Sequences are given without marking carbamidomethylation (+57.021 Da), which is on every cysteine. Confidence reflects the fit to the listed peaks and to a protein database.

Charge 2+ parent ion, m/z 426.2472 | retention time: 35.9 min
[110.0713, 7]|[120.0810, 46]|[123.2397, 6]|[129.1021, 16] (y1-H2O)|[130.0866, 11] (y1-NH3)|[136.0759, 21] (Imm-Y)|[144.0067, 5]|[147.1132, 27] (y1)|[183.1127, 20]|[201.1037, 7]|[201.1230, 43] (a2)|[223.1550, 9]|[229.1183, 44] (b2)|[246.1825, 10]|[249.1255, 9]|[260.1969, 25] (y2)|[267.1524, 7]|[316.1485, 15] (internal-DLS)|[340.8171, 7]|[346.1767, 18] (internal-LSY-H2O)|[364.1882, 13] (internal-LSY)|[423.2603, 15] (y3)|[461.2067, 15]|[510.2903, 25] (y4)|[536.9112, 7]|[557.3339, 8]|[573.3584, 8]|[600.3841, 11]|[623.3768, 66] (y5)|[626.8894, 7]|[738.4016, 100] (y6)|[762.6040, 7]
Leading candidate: LDLSYIK
Match confidence: firm
Calculated mass: 850.4800 Da; Intensity explained: 69%; Cleavages seen: 6 of 6; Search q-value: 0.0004; Measured neutral mass: 850.480 Da; Stretches of unproven order: none

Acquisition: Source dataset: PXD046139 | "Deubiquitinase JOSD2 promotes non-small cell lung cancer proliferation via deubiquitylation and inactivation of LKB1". The sample is from Homo sapiens. Sample details: material: cell lysate affinity pull-down. Digest: trypsin. Fragment spectra were generated by HCD and measured on Q Exactive Plus.